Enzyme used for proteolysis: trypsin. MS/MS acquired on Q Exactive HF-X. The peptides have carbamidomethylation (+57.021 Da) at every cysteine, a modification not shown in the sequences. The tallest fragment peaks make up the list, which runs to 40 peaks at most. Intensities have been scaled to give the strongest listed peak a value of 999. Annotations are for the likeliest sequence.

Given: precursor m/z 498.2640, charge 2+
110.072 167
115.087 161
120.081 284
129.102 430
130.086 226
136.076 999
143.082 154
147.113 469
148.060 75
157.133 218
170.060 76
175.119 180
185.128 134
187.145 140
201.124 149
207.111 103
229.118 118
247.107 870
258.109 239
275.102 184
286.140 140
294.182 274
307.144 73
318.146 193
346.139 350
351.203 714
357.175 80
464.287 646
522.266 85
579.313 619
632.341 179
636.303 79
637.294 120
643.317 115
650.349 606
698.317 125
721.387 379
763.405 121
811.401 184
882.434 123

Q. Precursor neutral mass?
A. Take the m/z, subtract 1.00728, multiply what remains by 2, and you get 994.513 Da.

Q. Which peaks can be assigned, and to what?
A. {"y1": 147.113, "y5": 698.317, "y6": 811.401, "y7": 882.434, "b2": 185.128, "y1-H2O": 129.102, "y1-NH3": 130.086, "a2": 157.133, "Y immonium": 136.076}

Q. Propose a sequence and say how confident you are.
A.
1. LALCEVYK (near certain)